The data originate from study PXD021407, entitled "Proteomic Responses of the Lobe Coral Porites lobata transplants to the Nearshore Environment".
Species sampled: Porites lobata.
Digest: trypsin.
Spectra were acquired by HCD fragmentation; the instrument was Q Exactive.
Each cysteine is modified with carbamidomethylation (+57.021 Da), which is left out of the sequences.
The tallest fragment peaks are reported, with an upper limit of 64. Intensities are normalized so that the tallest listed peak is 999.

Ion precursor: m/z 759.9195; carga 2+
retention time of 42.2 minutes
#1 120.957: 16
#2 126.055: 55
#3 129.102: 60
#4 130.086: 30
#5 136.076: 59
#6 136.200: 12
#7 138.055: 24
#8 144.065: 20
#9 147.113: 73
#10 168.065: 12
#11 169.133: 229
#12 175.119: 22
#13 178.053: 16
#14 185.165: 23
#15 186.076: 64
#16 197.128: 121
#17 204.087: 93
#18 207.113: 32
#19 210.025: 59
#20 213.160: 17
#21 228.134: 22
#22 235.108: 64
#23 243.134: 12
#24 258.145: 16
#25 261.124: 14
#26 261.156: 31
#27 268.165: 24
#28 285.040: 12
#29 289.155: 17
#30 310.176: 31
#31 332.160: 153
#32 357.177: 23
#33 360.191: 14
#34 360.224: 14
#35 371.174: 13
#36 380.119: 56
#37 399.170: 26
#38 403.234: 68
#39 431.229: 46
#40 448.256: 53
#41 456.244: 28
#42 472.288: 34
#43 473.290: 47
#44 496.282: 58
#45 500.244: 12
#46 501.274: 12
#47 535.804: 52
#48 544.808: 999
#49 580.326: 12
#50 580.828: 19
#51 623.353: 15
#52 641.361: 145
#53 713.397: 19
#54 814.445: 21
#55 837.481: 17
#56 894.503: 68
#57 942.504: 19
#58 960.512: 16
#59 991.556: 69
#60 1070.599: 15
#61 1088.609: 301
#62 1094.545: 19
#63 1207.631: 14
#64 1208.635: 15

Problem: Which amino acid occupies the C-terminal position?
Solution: Lysine (K).

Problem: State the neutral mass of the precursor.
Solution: 1517.824 Da [(m/z − 1.00728) × 2].

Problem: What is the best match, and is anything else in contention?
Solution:
1. YAPVPPGPVPPATQK	0.99

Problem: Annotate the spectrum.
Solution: 129.102 [y_1-H2O], 130.086 [y_1-NH3], 136.076 [imm(Y)], 147.113 [y_1], 169.133 [int. PV-CO], 197.128 [int. PV], 207.113 [a_2], 235.108 [b_2], 258.145 [y_2-NH3], 268.165 [int. APV], 332.160 [b_3], 403.234 [a_4], 431.229 [b_4], 448.256 [int. PVPPG], 496.282 [y_10++], 535.804 [y_11-H2O++], 544.808 [y_11++], 623.353 [y_6-H2O], 641.361 [y_6], 837.481 [y_8], 894.503 [y_9], 991.556 [y_10], 1070.599 [y_11-H2O], 1088.609 [y_11]

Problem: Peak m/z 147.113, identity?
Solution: m/z 147.113 is labelled y_1, which refers to the last residue (K), charge 1+.

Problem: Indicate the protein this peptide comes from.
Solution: Beta-galactosidase (PLOB_00050005, A0ABN8Q0Y9), residues 358 to 372; it is shared, with other genes numbering 1.